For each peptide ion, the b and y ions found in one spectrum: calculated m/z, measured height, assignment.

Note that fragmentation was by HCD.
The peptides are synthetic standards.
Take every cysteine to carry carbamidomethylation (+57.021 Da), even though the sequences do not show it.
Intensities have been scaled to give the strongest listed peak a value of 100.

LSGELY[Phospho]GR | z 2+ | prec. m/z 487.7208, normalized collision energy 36
m/z=175.1190; intensity=17; ion=y1
m/z=201.1234; intensity=18; ion=b2
m/z=232.1404; intensity=12; ion=y2
m/z=258.1448; intensity=3; ion=b3
m/z=294.6307; intensity=5; ion=y4++
m/z=387.1874; intensity=5; ion=b4
m/z=475.1701; intensity=45; ion=y3
m/z=588.2542; intensity=69; ion=y4
m/z=717.2968; intensity=7; ion=y5
m/z=774.3182; intensity=100; ion=y6
m/z=861.3502; intensity=99; ion=y7

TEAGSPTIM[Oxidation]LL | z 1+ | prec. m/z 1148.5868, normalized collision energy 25
m/z=392.2214; intensity=8; ion=y3
m/z=446.1881; intensity=6; ion=b5
m/z=505.3054; intensity=6; ion=y4
m/z=644.2886; intensity=7; ion=b7
m/z=703.4059; intensity=100; ion=y6
m/z=757.3727; intensity=33; ion=b8
m/z=790.4379; intensity=11; ion=y7
m/z=847.4594; intensity=8; ion=y8
m/z=904.4081; intensity=24; ion=b9
m/z=918.4965; intensity=16; ion=y9
m/z=1017.4921; intensity=39; ion=b10

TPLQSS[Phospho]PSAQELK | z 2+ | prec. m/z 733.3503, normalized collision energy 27
m/z=147.1128; intensity=34; ion=y1
m/z=199.1077; intensity=37; ion=b2
m/z=260.1969; intensity=33; ion=y2
m/z=312.1918; intensity=37; ion=b3
m/z=389.2395; intensity=20; ion=y3
m/z=440.2504; intensity=58; ion=b4
m/z=517.2980; intensity=20; ion=y4
m/z=527.2824; intensity=17; ion=b5
m/z=588.3351; intensity=18; ion=y5
m/z=634.3001; intensity=17; ion=y11++
m/z=675.3672; intensity=73; ion=y6
m/z=682.8265; intensity=65; ion=y12++
m/z=772.4199; intensity=100; ion=y7
m/z=939.4183; intensity=14; ion=y8
m/z=1026.4503; intensity=56; ion=y9
m/z=1267.5930; intensity=50; ion=y11

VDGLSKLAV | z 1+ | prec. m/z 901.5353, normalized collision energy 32
m/z=215.1026; intensity=5; ion=b2
m/z=272.1241; intensity=38; ion=b3
m/z=302.2074; intensity=2; ion=y3
m/z=385.2082; intensity=19; ion=b4
m/z=430.3024; intensity=21; ion=y4
m/z=472.2402; intensity=18; ion=b5
m/z=517.3344; intensity=18; ion=y5
m/z=600.3351; intensity=32; ion=b6
m/z=687.4399; intensity=10; ion=y7
m/z=713.4192; intensity=100; ion=b7
m/z=784.4564; intensity=52; ion=b8
m/z=802.4669; intensity=5; ion=y8

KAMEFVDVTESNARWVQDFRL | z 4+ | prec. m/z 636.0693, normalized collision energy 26
m/z=132.1019; intensity=22; ion=y1
m/z=339.6821; intensity=4; ion=y5++
m/z=411.1967; intensity=6; ion=b7++
m/z=435.2714; intensity=25; ion=y3
m/z=460.2224; intensity=4; ion=b4
m/z=511.2548; intensity=16; ion=b9++
m/z=541.2742; intensity=15; ion=y13+++
m/z=550.2984; intensity=11; ion=y4
m/z=560.3065; intensity=4; ion=y8++
m/z=574.2971; intensity=3; ion=y14+++
m/z=595.8251; intensity=13; ion=y9++
m/z=607.2908; intensity=36; ion=b5
m/z=652.8466; intensity=26; ion=y10++
m/z=678.3569; intensity=20; ion=y5
m/z=696.3625; intensity=83; ion=y11++
m/z=706.3593; intensity=18; ion=b6
m/z=760.8839; intensity=82; ion=y12++
m/z=811.4077; intensity=100; ion=y13++
m/z=821.3862; intensity=62; ion=b7
m/z=860.9419; intensity=21; ion=y14++
m/z=918.4554; intensity=31; ion=y15++
m/z=920.4546; intensity=24; ion=b8

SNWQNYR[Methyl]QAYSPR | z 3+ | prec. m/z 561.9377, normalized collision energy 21
m/z=202.0822; intensity=25; ion=b2
m/z=359.2037; intensity=4; ion=y3
m/z=388.1616; intensity=7; ion=b3
m/z=446.2434; intensity=8; ion=y7++
m/z=482.2252; intensity=9; ion=b7++
m/z=516.2201; intensity=2; ion=b4
m/z=522.2671; intensity=14; ion=y4
m/z=527.7751; intensity=13; ion=y8++
m/z=546.2545; intensity=4; ion=b8++
m/z=581.7731; intensity=12; ion=b9++
m/z=584.7965; intensity=35; ion=y9++
m/z=593.3042; intensity=12; ion=y5
m/z=648.8258; intensity=46; ion=y10++
m/z=663.3047; intensity=1; ion=b10++
m/z=721.3628; intensity=11; ion=y6
m/z=741.8655; intensity=100; ion=y11++
m/z=798.8870; intensity=1; ion=y12++
m/z=963.4431; intensity=1; ion=b7

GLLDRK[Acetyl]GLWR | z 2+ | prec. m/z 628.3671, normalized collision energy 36
m/z=171.1128; intensity=28; ion=b2
m/z=175.1190; intensity=78; ion=y1
m/z=429.2589; intensity=100; ion=y6++
m/z=448.2716; intensity=6; ion=b8++
m/z=486.7723; intensity=6; ion=y7++
m/z=531.3038; intensity=30; ion=y4
m/z=543.3143; intensity=8; ion=y8++
m/z=701.4093; intensity=39; ion=y5
m/z=725.4304; intensity=7; ion=b6
m/z=782.4519; intensity=7; ion=b7
m/z=895.5359; intensity=40; ion=b8
m/z=1081.6152; intensity=29; ion=b9

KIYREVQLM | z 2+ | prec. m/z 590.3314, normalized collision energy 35
m/z=150.0583; intensity=86; ion=y1
m/z=242.1863; intensity=10; ion=b2
m/z=263.1424; intensity=54; ion=y2
m/z=345.7003; intensity=6; ion=b5++
m/z=391.2010; intensity=3; ion=y3
m/z=395.2345; intensity=24; ion=b6++
m/z=405.2496; intensity=3; ion=b3
m/z=459.2638; intensity=99; ion=b7++
m/z=515.8058; intensity=33; ion=b8++
m/z=561.3508; intensity=9; ion=b4
m/z=690.3933; intensity=16; ion=b5
m/z=775.4131; intensity=10; ion=y6
m/z=789.4617; intensity=56; ion=b6
m/z=917.5203; intensity=100; ion=b7
m/z=938.4764; intensity=79; ion=y7
m/z=1030.6044; intensity=16; ion=b8
m/z=1051.5604; intensity=40; ion=y8

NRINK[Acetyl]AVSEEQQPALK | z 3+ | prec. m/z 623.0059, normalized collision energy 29
m/z=147.1128; intensity=41; ion=y1
m/z=260.1969; intensity=30; ion=y2
m/z=334.6956; intensity=80; ion=b5++
m/z=370.2141; intensity=44; ion=b6++
m/z=419.7483; intensity=10; ion=b7++
m/z=428.2867; intensity=81; ion=y4
m/z=463.2643; intensity=7; ion=b8++
m/z=498.2783; intensity=7; ion=b4
m/z=556.3453; intensity=6; ion=y5
m/z=668.3839; intensity=39; ion=b5
m/z=684.4039; intensity=21; ion=y6
m/z=720.3655; intensity=7; ion=b12++
m/z=739.4210; intensity=100; ion=b6
m/z=813.4465; intensity=35; ion=y7
m/z=838.4894; intensity=52; ion=b7
m/z=925.5214; intensity=9; ion=b8
m/z=942.4891; intensity=31; ion=y8
m/z=1029.5211; intensity=89; ion=y9
m/z=1054.5640; intensity=10; ion=b9
m/z=1128.5895; intensity=9; ion=y10